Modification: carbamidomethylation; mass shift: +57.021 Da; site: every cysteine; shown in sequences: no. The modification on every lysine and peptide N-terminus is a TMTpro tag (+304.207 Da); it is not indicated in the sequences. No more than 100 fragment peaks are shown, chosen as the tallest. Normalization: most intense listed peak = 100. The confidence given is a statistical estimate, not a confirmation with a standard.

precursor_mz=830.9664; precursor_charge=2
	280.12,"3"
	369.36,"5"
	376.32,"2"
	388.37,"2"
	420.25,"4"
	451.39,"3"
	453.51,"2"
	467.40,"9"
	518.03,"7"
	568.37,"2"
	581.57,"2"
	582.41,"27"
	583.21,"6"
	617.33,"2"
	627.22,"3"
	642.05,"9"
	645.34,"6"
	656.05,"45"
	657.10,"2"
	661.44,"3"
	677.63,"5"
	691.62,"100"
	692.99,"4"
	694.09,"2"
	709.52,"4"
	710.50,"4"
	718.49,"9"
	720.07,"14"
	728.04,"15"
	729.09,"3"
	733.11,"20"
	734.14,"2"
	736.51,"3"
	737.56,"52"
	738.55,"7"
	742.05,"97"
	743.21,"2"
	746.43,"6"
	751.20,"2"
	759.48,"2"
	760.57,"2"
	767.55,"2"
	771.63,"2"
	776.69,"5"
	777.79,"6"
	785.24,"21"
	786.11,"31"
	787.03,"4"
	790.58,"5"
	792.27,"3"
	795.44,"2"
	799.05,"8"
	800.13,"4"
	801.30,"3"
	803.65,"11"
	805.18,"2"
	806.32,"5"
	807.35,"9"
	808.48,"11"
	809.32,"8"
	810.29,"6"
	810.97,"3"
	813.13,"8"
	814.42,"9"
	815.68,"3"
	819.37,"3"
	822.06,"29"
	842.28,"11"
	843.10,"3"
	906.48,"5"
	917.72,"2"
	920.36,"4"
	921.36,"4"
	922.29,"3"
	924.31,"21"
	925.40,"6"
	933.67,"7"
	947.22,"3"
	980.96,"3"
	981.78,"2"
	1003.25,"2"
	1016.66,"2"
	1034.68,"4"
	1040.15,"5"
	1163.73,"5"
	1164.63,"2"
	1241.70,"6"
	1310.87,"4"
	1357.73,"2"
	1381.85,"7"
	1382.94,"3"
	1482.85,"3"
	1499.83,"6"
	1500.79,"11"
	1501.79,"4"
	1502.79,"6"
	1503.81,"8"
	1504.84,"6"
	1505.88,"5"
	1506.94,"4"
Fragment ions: 280.12 [y2], 627.22 [y5], 728.04 [y6], 924.31 [y8], 737.56 [b1], 933.67 [b3], 1034.68 [b4], 1163.73 [b5], 582.41 [b5(2+)], 1310.87 [b6], 656.05 [b6(2+)], 1381.85 [b7], 691.62 [b7(2+)], 1482.85 [b8], 742.05 [b8(2+)], 1016.66 [b4-18], 709.52 [a1], 822.06 [p-18(2+)], 729.09 [y6 M+1], 738.55 [b1 M+1], 925.40 [y8 M+1], 1164.63 [b5 M+1], 1382.94 [b7 M+1]
Candidates, best first:
#1 KPVTEFATC (0.99)
PTMs: only the fixed ones
Calculated mass: 1659.9151 Da
Bonds covered: 7 of 8
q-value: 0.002
Precursor neutral mass: 1659.918 Da
Cleavage: one end was not made by the enzyme

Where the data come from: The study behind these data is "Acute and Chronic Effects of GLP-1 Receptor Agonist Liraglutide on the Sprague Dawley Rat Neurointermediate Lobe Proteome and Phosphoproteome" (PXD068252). The sample was prepared from Rattus norvegicus. Experimental condition: material: neurointermediate lobe of pituitary; strain: Sprague Dawley; fraction: 10. Digestion was done with trypsin. Instrument used: Orbitrap Fusion Lumos. Fragmentation used: CID. The fragment scans are low resolution (about ±0.5 m/z).